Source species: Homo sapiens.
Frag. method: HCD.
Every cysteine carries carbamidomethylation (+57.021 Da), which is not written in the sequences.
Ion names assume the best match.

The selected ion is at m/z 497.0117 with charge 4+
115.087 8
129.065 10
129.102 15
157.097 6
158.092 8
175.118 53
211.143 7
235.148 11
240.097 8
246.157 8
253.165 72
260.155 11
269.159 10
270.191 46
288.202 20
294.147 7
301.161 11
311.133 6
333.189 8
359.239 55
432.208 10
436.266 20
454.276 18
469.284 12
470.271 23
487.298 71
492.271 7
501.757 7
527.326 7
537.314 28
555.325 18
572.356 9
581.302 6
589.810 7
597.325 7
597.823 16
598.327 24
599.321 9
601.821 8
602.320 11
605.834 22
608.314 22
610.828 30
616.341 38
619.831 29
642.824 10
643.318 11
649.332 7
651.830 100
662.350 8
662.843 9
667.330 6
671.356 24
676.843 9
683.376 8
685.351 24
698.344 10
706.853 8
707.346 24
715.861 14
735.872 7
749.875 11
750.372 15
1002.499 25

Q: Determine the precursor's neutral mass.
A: Computed: 1984.018 Da. Method: (m/z − 1.00728) × 4.

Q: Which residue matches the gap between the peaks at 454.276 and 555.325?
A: Delta = 101.049; match: threonine (T) (residue mass 101.048).

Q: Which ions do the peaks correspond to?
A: [(158.092, "y1-17"), (175.118, "y1"), (253.165, "b2-17"), (269.159, "b5-18(2+)"), (270.191, "b2"), (288.202, "y2"), (301.161, "internal SGR"), (333.189, "b6-18(2+)"), (359.239, "y3"), (436.266, "b4-18"), (454.276, "b4"), (469.284, "y4-18"), (470.271, "y4-17"), (487.298, "y4"), (492.271, "b9(2+)"), (501.757, "y9(2+)"), (527.326, "a5"), (537.314, "b5-18"), (555.325, "b5"), (598.327, "y5-18"), (608.314, "y11(2+)"), (610.828, "b12-18(2+)"), (616.341, "y5"), (619.831, "b12(2+)"), (642.824, "y12-18(2+)"), (643.318, "y12-17(2+)"), (651.830, "y12(2+)"), (662.350, "p(3+)"), (676.843, "b13-17(2+)"), (683.376, "b6"), (685.351, "b13(2+)"), (706.853, "y13-18(2+)"), (707.346, "y13-17(2+)"), (715.861, "y13(2+)"), (749.875, "b14(2+)"), (750.372, "b14(2+) 13C"), (1002.499, "y9")]

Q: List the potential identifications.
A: LRPSTQSGRPGTMEQAIR (prob. 99%)

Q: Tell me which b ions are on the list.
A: b2, b4, b5, b6, b9, b12, b13 and b14.

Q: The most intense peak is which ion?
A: At m/z 651.830: y12(2+), corresponding to the last 12 residues (SGRPGTMEQAIR), charge 2+.